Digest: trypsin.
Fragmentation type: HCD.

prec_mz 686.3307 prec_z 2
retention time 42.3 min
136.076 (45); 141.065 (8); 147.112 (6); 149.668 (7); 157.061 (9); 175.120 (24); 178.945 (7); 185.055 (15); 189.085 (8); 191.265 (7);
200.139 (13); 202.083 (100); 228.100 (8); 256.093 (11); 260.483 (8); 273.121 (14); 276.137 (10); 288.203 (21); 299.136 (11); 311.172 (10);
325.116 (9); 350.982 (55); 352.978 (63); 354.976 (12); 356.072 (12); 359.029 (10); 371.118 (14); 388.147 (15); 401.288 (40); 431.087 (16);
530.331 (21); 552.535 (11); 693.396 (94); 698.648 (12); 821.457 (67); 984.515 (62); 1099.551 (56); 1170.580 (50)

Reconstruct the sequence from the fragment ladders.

The neutral mass of the precursor (m/z 686.3307, 2+) is 1370.647 Da.

y-ion series, C-terminus onward, starting at 19.018 (water plus a proton):
y1 175.120: +156.102 = R
y2 288.203: +113.083 = L/I
y3 401.288: +113.085 = L/I
y4 530.331: +129.043 = perhaps E
y5 693.396: +163.065 = Y
y6 821.457: +128.061 = Q
y7 984.515: +163.058 = Y
y8 1099.551: +115.036 = D
y9 1170.580: +71.029 = A
Interval from the last y ion to the full peptide (MH+): 201.07 = a gap consistent with N + S

Start at 1.007 (a proton) and follow the b series from the N-terminus:
b2 202.083: +201.076 = a gap consistent with N + S
b3 273.121: +71.038 = A
b4 388.147: +115.026 = D

What the steps support is [gap 201.076]ADYQY[gap 129.043]LLR; they leave the rest open. Mass does not tell L from I, so L stands for either.

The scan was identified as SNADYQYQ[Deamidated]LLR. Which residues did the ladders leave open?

SN accounts for the 201.076 gap (calc. 201.075).
Q[Deamidated] accounts for the 129.043 gap (calc. 129.043).
Calculated mass 1370.647 Da; observed 1370.647 Da.

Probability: 0.99
Identified fragments:
136.076  Imm-Y
175.120  y1
185.055  b2-NH3
202.083  b2
256.093  b3-NH3
273.121  b3
288.203  y2
371.118  b4-NH3
388.147  b4
401.288  y3
530.331  y4
693.396  y5
821.457  y6
984.515  y7
1099.551  y8
1170.580  y9